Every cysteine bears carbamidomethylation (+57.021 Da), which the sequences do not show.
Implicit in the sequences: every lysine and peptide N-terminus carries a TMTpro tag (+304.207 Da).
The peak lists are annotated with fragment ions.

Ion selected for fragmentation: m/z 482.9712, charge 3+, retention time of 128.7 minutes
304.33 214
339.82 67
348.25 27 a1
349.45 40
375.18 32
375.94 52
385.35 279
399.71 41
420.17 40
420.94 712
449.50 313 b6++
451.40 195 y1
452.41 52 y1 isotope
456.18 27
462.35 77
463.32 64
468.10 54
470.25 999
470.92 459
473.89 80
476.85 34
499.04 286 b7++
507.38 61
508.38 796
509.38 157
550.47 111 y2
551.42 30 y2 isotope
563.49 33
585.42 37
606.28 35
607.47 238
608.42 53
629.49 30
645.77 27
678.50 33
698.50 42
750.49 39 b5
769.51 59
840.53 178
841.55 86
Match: AFGVAFVK (80%); alternatively ELRHGVK (5%)
The fragments do not clearly separate these candidates.
Measured neutral mass: 1445.892 Da

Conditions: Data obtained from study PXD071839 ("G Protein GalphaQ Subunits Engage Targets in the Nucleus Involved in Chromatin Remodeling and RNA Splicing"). Sampled organism(s): Homo sapiens. Conditions of this sample: strain: HEK293A; material: cells; extract: streptavidin pulldown of biotinylated proteins; multiplexed conditions: Galphaq(Q209L)-TurboID, Galphaq(wild type)-TurboID, TurboID-CaaX control. The peptides result from digestion with trypsin. The peptide ions were fragmented by CID; the mass spectrometer was Orbitrap Fusion. Fragment tolerance: 0.5 m/z.